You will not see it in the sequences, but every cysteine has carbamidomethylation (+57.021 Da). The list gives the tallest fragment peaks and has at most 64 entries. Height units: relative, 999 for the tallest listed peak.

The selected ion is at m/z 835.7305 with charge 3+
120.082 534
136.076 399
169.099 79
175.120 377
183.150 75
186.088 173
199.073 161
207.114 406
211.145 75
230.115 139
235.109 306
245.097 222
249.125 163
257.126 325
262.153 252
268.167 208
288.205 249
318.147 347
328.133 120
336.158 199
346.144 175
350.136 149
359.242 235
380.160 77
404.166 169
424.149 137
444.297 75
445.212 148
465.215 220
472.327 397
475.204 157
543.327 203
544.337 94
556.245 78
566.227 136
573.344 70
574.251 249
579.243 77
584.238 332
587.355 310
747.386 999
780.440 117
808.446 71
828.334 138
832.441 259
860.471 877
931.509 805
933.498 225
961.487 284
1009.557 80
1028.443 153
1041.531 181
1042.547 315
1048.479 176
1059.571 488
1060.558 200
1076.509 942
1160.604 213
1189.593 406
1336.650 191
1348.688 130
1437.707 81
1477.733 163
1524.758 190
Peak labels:
120.082 Imm-F
136.076 Imm-Y
175.120 y1
207.114 a2
230.115 int TQ
235.109 b2
245.097 int PM[+15.9949]
288.205 y2
328.133 int PM[+15.9949]T-H2O
346.144 int PM[+15.9949]T
350.136 int YGE
359.242 y3
380.160 b3-H2O
445.212 int PM[+15.9949]TV
472.327 y4
556.245 a5
566.227 b5-H2O
584.238 b5
587.355 y5
747.386 y6
828.334 b7
860.471 y7
931.509 y8
1028.443 b9
1042.547 y9-NH3
1059.571 y9
1348.688 y12
1477.733 y13
Top hit: FSYGEPM[+15.9949]TVESTTQALCDLALR [near certain, 99%]
Calculated monoisotopic mass: 2504.1563 Da
Explained intensity: 55%
Cleavages seen: 14 of 21
Neutral mass: 2504.170 Da
Residues whose order the peaks leave open: F1-S2, Y3-E5, P6-M7, T8-V9, S11-T13

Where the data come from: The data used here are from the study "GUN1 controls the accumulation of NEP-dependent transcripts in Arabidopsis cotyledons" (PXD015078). The sample originates from Arabidopsis thaliana. Conditions of this sample: strain: Col-0; genotype: wild type; material: seedlings (cotyledons); treatment: lincomycin; time: 6 days after sowing; extract: soluble protein fraction. Protease for the digest: trypsin. Recorded on Q Exactive.